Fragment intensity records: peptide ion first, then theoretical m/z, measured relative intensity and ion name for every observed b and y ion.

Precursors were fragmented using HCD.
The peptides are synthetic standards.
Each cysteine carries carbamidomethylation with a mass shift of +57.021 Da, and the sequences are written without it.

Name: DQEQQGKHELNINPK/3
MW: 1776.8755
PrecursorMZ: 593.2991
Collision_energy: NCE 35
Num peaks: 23
147.113 169 y1
244.093 588 b2
244.166 999 y2
358.208 213 y3
373.135 135 b3
471.293 56 y4
476.218 22 b8(2+)
482.764 231 y8(2+)
501.194 27 b4
540.739 43 b9(2+)
546.812 27 y9(2+)
575.322 157 y10(2+)
585.336 150 y5
639.352 68 y11(2+)
654.302 34 b11(2+)
698.420 200 y6
703.381 55 y12(2+)
710.844 42 b12(2+)
767.902 316 y13(2+)
827.462 168 y7
964.521 159 y8
1092.616 18 y9
1149.637 42 y10

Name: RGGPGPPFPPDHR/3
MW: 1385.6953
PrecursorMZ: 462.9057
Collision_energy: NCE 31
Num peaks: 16
175.119 119 y1
213.116 8 b5(2+)
261.643 285 b6(2+)
262.632 39 y4(2+)
310.169 63 b7(2+)
311.159 280 y5(2+)
312.178 397 y2
425.226 999 b5
427.205 14 y3
522.278 40 b6
524.258 196 y4
619.331 7 b7
621.310 494 y5
766.399 193 b8
768.379 68 y6
865.432 122 y7

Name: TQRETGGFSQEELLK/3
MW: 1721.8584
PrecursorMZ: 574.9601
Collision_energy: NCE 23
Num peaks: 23
147.113 419 y1
260.197 102 y2
380.216 80 y6(2+)
423.732 536 y7(2+)
439.212 397 b8(2+)
482.728 324 b9(2+)
497.266 254 y8(2+)
502.324 63 y4
515.257 292 b4
546.757 77 b10(2+)
554.288 215 y10(2+)
616.305 98 b5
631.366 489 y5
675.800 109 b12(2+)
730.348 466 b7
732.342 275 b13(2+)
747.383 208 y13(2+)
759.425 410 y6
788.884 108 b14(2+)
811.413 97 y14(2+)
846.457 999 y7
877.416 478 b8
993.525 75 y8

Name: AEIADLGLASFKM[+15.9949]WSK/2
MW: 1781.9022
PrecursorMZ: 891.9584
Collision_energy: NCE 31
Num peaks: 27
147.113 180 y1
201.087 670 b2
234.145 279 y2
314.171 623 b3
385.208 125 b4
420.224 191 y3
500.235 665 b5
567.260 247 y4
585.802 62 y10(2+)
613.319 190 b6
642.344 423 y11(2+)
670.341 320 b7
695.354 169 y5
699.858 118 y12(2+)
735.376 370 y13(2+)
775.390 38 b14(2+)
783.425 197 b8
791.919 379 y14(2+)
842.423 162 y6
929.455 489 y7
1000.492 758 y8
1113.576 256 y9
1170.598 999 y10
1283.682 326 y11
1363.693 61 b13
1398.709 255 y12
1469.746 250 y13

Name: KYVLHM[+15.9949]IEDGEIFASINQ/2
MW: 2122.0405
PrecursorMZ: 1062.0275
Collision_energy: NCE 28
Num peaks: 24
147.076 325 y1
261.119 999 y2
374.203 189 y3
391.234 60 b3
461.235 209 y4
504.318 99 b4
532.273 177 y5
641.377 155 b5
666.319 526 b11(2+)
679.341 231 y6
722.861 812 b12(2+)
788.412 161 b6
792.425 81 y7
796.395 568 b13(2+)
831.913 803 b14(2+)
866.914 536 y15(2+)
875.429 769 b15(2+)
901.496 84 b7
931.971 293 b16(2+)
988.993 463 b17(2+)
1030.539 319 b8
1145.566 149 b9
1331.630 158 b11
1444.714 154 b12

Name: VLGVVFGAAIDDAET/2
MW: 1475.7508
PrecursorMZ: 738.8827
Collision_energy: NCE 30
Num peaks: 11
120.066 591 y1
213.160 565 b2
249.108 174 y2
270.181 999 b3
369.250 862 b4
468.318 409 b5
615.386 180 b6
743.445 368 b8
814.482 564 b9
927.566 141 b10
1157.620 270 b12

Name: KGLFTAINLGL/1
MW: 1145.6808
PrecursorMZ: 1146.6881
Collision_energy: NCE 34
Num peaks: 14
132.102 7 y1
186.124 32 b2
299.208 163 b3
302.207 26 y3
416.250 33 y4
446.276 351 b4
547.324 290 b5
618.361 939 b6
701.419 14 y7
731.445 999 b7
845.488 537 b8
848.488 13 y8
958.572 514 b9
1015.594 103 b10

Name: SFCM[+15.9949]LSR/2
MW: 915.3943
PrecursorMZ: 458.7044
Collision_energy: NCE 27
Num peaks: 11
175.119 89 y1
235.108 187 b2
262.151 124 y2
341.654 268 y5(2+)
375.235 181 y3
395.138 80 b3
415.188 185 y6(2+)
522.270 288 y4
542.174 6 b4
682.301 999 y5
829.370 23 y6

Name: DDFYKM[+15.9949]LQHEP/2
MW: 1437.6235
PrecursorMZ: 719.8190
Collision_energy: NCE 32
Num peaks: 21
116.071 432 y1
231.061 361 b2
245.113 45 y2
378.130 863 b3
382.172 377 y3
449.726 69 y7(2+)
510.231 72 y4
529.237 61 b8(2+)
531.258 134 y8(2+)
541.193 202 b4
597.766 893 b9(2+)
604.792 172 y9(2+)
623.315 86 y5
662.287 999 b10(2+)
770.350 141 y6
816.323 128 b6
898.445 167 y7
929.407 186 b7
1057.466 441 b8
1061.508 102 y8
1194.525 74 b9